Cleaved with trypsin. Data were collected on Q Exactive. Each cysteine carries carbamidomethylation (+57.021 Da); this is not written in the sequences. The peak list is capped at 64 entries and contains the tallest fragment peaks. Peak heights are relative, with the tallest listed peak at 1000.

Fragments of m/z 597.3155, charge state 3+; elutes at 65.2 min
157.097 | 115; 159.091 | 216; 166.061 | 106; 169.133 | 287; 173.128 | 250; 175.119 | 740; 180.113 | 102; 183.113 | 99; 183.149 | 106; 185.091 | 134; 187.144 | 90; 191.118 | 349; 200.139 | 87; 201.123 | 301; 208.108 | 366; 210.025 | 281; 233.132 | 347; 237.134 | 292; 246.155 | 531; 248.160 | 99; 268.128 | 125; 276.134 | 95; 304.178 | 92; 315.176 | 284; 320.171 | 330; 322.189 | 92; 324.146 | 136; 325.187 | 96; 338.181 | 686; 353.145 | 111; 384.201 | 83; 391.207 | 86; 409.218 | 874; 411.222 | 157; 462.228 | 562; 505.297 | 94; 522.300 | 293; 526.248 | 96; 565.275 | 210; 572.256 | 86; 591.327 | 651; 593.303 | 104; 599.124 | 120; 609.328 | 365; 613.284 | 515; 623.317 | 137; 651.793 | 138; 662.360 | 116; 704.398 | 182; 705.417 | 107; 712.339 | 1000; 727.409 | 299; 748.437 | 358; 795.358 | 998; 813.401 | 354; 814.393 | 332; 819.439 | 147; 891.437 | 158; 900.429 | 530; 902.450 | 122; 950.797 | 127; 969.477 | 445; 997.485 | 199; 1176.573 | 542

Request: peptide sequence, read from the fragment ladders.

The uncharged mass of the precursor at m/z 597.3155 (3+) is 1788.925 Da.

y ions, from the C-terminus, starting at water plus a proton (19.018):
y2 248.160: +229.142 = possibly K + T (order not shown)
y3 411.222: +163.062 = Y
y4 526.248: +115.026 = D
y5 613.284: +87.036 = S
y6 712.339: +99.055 = V
y7 813.401: +101.062 = T
y8 900.429: +87.028 = S
y9 997.485: +97.056 = P
From the last y ion up to MH+: 792.45 = an unread stretch

Start at 1.007 (a proton) and follow the b series from the N-terminus:
b2 201.123: +200.116 = possibly L/I + S, or T + V (order not shown)
b3 338.181: +137.058 = H
b4 409.218: +71.037 = A
b5 522.300: +113.082 = L/I
b6 609.328: +87.028 = S

Given the precursor mass, the b ion at 609.328 and the y ion at 997.485 break bonds that are 184.13 apart: possibly A + L/I (order not shown)

Reading, N- to C-terminus: [gap 200.116]HALS[gap 184.13]PSTVSDY[gap 229.142] (unresolved stretches are given as masses). I and L are not distinguished.

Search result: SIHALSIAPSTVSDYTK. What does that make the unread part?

200.116: SI, 200.116 by calculation
184.13: IA, 184.121 by calculation
229.142: TK, 229.143 by calculation
Calculated mass 1788.926 Da; observed 1788.925 Da.

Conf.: confident, 99%
Marked peaks: 157.097 PS-CO internal; 173.128 a(2); 183.113 b(2)-H2O; 185.091 PS internal; 201.123 b(2); 248.160 y(2); 320.171 b(3)-H2O; 338.181 b(3); 391.207 b(4)-H2O; 409.218 b(4); 411.222 y(3); 522.300 b(5); 526.248 y(4); 591.327 b(6)-H2O; 609.328 b(6); 613.284 y(5); 704.398 b(7)-H2O; 712.339 y(6); 813.401 y(7); 900.429 y(8); 997.485 y(9)